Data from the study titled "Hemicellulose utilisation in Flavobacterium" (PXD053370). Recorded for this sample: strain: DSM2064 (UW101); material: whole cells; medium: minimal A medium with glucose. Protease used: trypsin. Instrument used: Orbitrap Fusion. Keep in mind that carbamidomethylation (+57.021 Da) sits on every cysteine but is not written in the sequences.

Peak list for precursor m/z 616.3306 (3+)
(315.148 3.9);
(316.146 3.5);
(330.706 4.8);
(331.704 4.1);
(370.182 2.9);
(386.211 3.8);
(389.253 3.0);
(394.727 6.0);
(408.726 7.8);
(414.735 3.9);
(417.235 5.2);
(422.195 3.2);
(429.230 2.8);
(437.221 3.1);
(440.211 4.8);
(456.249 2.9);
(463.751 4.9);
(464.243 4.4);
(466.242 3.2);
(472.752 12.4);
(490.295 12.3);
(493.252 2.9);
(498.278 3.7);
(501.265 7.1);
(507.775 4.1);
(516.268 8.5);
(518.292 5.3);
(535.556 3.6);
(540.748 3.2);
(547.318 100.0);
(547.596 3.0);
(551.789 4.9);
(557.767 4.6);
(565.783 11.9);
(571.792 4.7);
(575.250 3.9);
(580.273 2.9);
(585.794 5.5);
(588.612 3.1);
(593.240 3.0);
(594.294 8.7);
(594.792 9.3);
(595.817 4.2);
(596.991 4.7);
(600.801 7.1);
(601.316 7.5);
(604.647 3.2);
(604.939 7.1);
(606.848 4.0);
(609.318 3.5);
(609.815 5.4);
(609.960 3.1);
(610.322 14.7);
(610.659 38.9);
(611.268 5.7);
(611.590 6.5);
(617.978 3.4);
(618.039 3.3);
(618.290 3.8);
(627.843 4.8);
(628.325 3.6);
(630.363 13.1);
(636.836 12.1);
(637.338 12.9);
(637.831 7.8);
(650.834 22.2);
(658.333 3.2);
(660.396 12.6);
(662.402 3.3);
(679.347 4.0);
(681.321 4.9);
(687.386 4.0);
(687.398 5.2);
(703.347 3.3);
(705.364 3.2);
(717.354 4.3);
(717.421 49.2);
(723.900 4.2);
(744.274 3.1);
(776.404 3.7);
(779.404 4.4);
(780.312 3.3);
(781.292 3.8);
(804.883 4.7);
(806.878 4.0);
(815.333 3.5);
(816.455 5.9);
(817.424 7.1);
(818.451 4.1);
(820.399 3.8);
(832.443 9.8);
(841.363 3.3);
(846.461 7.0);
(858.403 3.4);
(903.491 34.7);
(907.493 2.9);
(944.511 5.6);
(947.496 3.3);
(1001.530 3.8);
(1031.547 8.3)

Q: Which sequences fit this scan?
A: KKEMIWQGEGIGTLTR
Estimated confidence: near certain, 99%

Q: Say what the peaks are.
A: y6++ at 330.706; y3 at 389.253; b6++ at 408.726; y8-H2O++ at 414.735; b7-H2O++ at 463.751; b7-NH3++ at 464.243; b7++ at 472.752; y4 at 490.295; b8++ at 501.265; y10++ at 516.268; y5 at 547.318; b9++ at 565.783; b10-NH3++ at 585.794; b10++ at 594.294; b10++ 13C at 594.792; y11-NH3++ at 600.801; y11++ at 609.318; parent-H2O+++ at 610.322; parent-NH3+++ at 610.659; b5 at 630.363; b11++ at 650.834; y6 at 660.396; b12++ at 679.347; y7 at 717.421; b6 at 816.455; y8 at 846.461; y9 at 903.491; b7 at 944.511; b8 at 1001.530; y10 at 1031.547